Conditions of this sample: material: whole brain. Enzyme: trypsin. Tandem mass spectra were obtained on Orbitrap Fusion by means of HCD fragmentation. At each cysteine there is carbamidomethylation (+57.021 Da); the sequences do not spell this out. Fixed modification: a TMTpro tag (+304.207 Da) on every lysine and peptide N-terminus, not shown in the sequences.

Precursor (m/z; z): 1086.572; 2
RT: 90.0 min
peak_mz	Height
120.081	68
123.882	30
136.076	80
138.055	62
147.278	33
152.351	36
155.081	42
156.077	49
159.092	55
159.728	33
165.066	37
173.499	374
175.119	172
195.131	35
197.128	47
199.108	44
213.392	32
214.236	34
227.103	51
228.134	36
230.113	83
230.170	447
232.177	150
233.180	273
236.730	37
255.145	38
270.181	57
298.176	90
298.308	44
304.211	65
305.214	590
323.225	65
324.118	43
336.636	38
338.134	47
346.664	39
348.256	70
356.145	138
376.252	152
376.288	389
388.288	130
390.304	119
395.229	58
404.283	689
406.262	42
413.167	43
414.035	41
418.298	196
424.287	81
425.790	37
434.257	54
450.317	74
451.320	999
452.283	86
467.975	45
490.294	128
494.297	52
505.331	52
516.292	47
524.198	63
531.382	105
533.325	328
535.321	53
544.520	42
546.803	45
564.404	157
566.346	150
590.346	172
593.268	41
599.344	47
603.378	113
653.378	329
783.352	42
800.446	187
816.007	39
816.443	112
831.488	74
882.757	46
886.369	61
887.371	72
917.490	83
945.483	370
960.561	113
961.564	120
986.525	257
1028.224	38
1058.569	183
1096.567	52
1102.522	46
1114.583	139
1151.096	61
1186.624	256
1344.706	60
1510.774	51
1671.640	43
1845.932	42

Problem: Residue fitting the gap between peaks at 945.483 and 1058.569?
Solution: Measured gap 113.086 versus residue mass 113.084: a match to leucine or isoleucine (L/I).

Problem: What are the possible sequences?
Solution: VEGPEEIQWFSDK - very high, 99%

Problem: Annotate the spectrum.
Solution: 451.320 y1, 404.283 b1, 305.214 tag ion, 376.288 a1, 945.483 b6, 653.378 y3, 533.325 b2, 986.525 y5, 1186.624 b8, 800.446 y4, 1058.569 b7, 590.346 b3, 566.346 y2, 1114.583 y6, 356.145 internal PEE, 816.443 b5, 917.490 a6, 120.081 immonium F, 159.092 immonium W, 505.331 a2, 1096.567 y6-H2O, 227.103 internal PE, 338.134 internal PEE-H2O, 199.108 internal PE-CO, 413.167 internal EGPE, 155.081 internal GP

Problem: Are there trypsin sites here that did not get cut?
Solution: None present.

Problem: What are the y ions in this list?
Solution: y1, y2, y3, y4, y5 and y6.

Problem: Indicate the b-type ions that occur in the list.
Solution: b1, b2, b3, b5, b6, b7 and b8.

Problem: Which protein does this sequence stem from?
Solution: Citramalyl-CoA lyase, mitochondrial (Clybl, Q5I0K3), residues 136 to 148.